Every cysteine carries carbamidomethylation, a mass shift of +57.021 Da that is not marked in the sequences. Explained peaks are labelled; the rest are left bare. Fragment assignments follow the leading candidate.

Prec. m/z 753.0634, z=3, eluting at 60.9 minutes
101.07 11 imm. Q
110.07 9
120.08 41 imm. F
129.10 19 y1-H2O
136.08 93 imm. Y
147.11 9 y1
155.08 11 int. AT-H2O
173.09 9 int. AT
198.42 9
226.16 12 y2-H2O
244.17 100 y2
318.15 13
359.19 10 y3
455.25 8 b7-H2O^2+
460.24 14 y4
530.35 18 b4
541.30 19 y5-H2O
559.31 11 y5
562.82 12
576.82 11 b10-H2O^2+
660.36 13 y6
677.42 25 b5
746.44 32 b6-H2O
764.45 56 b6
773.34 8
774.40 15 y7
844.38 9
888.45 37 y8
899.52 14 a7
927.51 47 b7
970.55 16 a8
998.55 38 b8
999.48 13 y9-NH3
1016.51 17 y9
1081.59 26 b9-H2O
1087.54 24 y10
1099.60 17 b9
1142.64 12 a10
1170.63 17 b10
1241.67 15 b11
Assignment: RLFLFSYATAAQNNTVTDPK [99%]
Mods: none; Chemical formula: C102H157N27O31; Monoisotopic mass: 2256.1539 Da; Mass error: +6.4 ppm; Explained intensity: 93%; Backbone bonds with an ion: 16 of 19; Protein: Myotubularin-related protein 12 (MTMR12, Q9C0I1); Location: 180-199; Species: Homo sapiens; Neutral mass: 2256.168 Da; Residues whose order the peaks leave open: R1-L4

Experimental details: The sample was prepared from Homo sapiens. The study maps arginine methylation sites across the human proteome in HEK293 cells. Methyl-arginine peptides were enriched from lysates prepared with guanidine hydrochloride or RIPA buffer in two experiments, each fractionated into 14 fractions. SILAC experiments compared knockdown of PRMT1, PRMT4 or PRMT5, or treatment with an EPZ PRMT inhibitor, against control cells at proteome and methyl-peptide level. Experimental condition: strain: HEK293; material: cells; fraction: 13. Peptides were generated by digestion with trypsin. These are HCD spectra.